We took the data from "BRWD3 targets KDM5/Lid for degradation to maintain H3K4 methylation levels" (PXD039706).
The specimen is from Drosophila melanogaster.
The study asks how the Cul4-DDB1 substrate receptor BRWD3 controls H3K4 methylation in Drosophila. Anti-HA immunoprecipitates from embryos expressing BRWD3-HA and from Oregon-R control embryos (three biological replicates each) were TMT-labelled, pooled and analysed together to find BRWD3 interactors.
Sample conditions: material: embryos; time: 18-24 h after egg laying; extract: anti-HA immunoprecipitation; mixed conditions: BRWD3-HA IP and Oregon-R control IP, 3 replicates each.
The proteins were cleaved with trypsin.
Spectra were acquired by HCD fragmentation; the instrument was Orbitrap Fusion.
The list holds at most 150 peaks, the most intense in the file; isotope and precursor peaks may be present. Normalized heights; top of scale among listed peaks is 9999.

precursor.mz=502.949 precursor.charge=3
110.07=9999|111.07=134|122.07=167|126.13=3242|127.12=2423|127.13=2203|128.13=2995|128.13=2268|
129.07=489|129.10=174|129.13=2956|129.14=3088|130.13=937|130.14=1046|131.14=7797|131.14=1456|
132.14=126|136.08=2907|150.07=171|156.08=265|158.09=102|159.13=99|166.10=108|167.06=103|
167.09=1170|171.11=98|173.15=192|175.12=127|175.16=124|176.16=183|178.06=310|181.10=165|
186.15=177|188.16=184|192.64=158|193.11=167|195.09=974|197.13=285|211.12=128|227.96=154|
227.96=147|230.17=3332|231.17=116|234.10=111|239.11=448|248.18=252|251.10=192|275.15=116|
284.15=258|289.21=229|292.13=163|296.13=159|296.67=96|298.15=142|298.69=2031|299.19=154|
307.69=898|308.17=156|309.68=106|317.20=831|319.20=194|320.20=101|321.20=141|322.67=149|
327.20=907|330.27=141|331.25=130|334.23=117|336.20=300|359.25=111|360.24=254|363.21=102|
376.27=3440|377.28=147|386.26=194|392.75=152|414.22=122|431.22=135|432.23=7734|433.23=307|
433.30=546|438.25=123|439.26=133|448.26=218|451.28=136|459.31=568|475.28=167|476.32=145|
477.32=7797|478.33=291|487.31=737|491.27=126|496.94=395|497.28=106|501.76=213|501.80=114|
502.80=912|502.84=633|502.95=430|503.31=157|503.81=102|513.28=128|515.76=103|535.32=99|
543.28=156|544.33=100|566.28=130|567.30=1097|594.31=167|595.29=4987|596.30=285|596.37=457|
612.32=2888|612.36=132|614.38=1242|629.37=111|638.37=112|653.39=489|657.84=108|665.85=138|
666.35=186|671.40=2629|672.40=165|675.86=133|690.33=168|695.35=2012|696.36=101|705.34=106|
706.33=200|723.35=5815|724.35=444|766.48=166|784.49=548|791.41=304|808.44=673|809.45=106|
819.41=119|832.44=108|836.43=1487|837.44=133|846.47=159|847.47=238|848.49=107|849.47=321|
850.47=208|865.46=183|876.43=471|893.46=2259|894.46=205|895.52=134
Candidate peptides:
- (tmt)-SDYQLGHTK(tmt) (confident)
PTMs: a TMT 6/10/11-plex tag on the N-terminus and a TMT 6/10/11-plex tag on K9; Chemical formula: C61[13C]8H109N15[15N]2O20; Monoisotopic mass: 1505.8244 Da; Intensity explained: 86%; Backbone bonds with an ion: 8 of 8; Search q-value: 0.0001; Source protein: Myosin-VIIa (ck, Q9V3Z6); Position in protein: 709-717; Organism: Drosophila melanogaster; Order not shown by the fragments: none
Peak assignments: 110.07 immonium H; 131.14 tag reporter; 477.32 y2; 432.23 b2; 723.35 b4; 595.29 b3; 376.27 y1; 230.17 whole tag; 126.13 tag reporter; 129.14 tag reporter; 128.13 tag reporter; 129.13 tag reporter; 136.08 immonium Y; 671.40 y4; 127.12 tag reporter; 128.13 tag reporter; 893.46 b6; 127.13 tag reporter; 298.69 y3-H2O(2+); 695.35 a4; 836.43 b5; 131.14 tag reporter; 614.38 y3; 167.09 GH-CO internal; 567.30 a3; 130.14 tag reporter; 195.09 GH internal; 130.13 tag reporter; 327.20 y4-H2O(2+); 307.69 y3(2+); 317.20 b1; 808.44 a5; 459.31 y2-H2O; 784.49 y5; 653.39 y4-H2O; 876.43 b6-NH3; 596.37 y3-H2O; 239.11 HT internal; 724.35 b4 iso1; 502.95 precursor(3+); 496.94 precursor-H2O(3+); 433.23 b2 iso1; 336.20 y4(2+); 478.33 y2 iso1; 596.30 b3 iso1; 289.21 a1; 448.26 y6-NH3(2+); 894.46 b6 iso1; 706.33 b4-NH3; 865.46 a6; 766.48 y5-H2O; 672.40 y4 iso1; 292.13 YQ internal; 296.13 GHT internal; 308.17 LGH internal; 299.19 y3-H2O(2+) iso1; 392.75 y5(2+); 377.28 y1 iso1; 111.07 immonium H iso1; 895.52 y6-NH3; 837.44 b5 iso1; 566.28 b8(2+); 211.12 HT-CO internal; 132.14 tag reporter iso1; 414.22 b2-H2O; 819.41 b5-NH3; 231.17 whole tag iso1; 359.25 y1-NH3; 705.34 b4-H2O; 497.28 precursor-H2O(3+) iso1; 809.45 a5 iso1; 515.76 b7(2+); 696.36 a4 iso1; 171.11 LG internal